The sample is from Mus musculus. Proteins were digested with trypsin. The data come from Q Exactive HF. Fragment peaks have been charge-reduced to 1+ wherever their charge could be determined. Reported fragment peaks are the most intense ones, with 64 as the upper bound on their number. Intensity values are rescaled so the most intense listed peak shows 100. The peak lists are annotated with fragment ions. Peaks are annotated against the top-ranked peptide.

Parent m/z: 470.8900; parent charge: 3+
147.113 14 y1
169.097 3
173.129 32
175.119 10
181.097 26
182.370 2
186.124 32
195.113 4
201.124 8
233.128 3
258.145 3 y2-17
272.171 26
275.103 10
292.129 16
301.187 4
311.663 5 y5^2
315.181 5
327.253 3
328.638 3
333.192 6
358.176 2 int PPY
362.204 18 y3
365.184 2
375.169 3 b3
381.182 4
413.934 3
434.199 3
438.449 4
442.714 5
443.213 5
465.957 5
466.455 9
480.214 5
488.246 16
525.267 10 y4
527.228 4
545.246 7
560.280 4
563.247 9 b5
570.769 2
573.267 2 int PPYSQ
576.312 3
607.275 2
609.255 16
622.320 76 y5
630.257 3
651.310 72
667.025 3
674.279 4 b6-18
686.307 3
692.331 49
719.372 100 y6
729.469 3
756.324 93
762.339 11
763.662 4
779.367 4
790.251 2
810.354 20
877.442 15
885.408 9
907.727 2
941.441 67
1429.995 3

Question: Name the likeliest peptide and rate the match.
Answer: KMDSTEPPYSQK [very strong, 99%]

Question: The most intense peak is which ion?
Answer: For m/z 719.372, the assignment is y6: the last 6 residues (PPYSQK), charge 1+.